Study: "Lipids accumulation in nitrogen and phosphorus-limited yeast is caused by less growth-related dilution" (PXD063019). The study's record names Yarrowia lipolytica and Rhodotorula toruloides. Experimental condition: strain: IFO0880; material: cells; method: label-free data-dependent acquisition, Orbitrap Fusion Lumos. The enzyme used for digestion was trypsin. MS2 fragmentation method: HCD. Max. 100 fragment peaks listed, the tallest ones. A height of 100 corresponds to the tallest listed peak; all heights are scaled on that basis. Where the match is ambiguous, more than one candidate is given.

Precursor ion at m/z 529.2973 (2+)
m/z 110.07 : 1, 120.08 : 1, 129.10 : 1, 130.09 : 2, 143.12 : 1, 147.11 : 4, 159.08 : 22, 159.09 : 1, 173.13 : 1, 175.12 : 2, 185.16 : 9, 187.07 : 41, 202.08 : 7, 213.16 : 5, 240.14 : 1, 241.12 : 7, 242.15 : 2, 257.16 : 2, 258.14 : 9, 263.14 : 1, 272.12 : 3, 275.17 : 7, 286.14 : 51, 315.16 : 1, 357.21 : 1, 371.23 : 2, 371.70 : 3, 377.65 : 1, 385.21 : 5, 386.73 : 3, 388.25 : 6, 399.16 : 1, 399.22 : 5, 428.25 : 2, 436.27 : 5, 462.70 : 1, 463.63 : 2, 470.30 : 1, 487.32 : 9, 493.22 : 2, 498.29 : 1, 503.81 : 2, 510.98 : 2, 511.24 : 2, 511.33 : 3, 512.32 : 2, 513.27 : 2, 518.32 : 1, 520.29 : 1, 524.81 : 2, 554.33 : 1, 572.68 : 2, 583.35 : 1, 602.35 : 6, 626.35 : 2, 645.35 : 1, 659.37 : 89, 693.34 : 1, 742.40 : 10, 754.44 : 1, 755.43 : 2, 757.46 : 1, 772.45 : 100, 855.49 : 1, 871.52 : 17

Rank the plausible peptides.
1) DAVLGDVLQK (confidence 0.99)

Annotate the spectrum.
y(1)-H2O	129.10
y(1)-NH3	130.09
y(1)	147.11
a(2)	159.08
int VL-CO	185.16
b(2)	187.07
int VL	213.16
int LQ	242.15
y(2)-H2O	257.16
a(3)	258.14
int GDV	272.12
y(2)	275.17
b(3)	286.14
y(3)-NH3	371.23
int VLGD	385.21
y(7)++	386.73
y(3)	388.25
b(4)	399.22
y(8)++	436.27
y(4)-NH3	470.30
y(4)	487.32
parent-H2O++	520.29
y(5)	602.35
y(6)	659.37
y(7)-H2O	754.44
y(7)-NH3	755.43
y(7)	772.45
y(8)	871.52

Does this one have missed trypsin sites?
Missed cleavages: none.